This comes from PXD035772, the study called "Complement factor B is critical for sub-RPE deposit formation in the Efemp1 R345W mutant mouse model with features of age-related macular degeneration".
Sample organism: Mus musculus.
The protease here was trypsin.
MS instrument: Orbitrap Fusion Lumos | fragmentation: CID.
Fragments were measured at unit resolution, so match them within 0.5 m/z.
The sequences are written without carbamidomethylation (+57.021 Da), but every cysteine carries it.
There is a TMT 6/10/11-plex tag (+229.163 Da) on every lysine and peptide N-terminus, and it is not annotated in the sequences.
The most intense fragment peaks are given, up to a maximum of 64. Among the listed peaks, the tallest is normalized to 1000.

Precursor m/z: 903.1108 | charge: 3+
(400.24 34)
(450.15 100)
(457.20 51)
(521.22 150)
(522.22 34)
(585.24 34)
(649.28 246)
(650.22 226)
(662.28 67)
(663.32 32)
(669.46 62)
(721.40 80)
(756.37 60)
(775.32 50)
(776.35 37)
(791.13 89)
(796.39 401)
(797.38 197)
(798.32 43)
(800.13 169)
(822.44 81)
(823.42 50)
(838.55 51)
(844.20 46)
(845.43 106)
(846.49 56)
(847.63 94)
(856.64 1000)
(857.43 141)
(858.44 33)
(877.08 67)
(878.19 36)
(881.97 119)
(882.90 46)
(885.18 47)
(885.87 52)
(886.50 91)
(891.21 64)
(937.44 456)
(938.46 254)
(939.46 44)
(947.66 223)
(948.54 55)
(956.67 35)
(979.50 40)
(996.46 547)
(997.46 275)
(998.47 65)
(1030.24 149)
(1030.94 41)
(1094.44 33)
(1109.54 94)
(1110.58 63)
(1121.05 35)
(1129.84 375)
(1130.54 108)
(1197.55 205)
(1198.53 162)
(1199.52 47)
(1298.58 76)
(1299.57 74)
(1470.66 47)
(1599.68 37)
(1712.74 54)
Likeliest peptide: AVTGYTDPYTGDQISLFQAM[+15.9949]QR (high)
Chemical formula: C116[13C]4H184N29[15N]O39S
Calculated monoisotopic mass: 2706.3162 Da
Precursor mass error: -2.1 ppm
Matched intensity: 76%
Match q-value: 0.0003
From protein: Epiplakin (Eppk1, Q8R0W0)
Protein's organism: Mus musculus
Precursor neutral mass: 2706.311 Da
Labelled peaks:
- b2+, 400.24
- y3+, 450.15
- y4+, 521.22
- y4+ M+1, 522.22
- y5+, 649.28
- b11-H2O++, 669.46
- b5+, 721.40
- y13++, 756.37
- b13-H2O++, 791.13
- y6+, 796.39
- y6+ M+1, 797.38
- b13++, 800.13
- b6+, 822.44
- b6+ M+1, 823.42
- b14-H2O++, 847.63
- b14++, 856.64
- y15-H2O++, 877.08
- y15++, 885.87
- b7+, 937.44
- b7+ M+1, 938.46
- b16-H2O++, 947.66
- b16++, 956.67
- y8-NH3+, 979.50
- y8+, 996.46
- y8+ M+1, 997.46
- b17++, 1030.24
- y9+, 1109.54
- y9+ M+1, 1110.58
- b19++, 1129.84
- b9+, 1197.55
- b9+ M+1, 1198.53
- b10+, 1298.58
- b10+ M+1, 1299.57
- b12+, 1470.66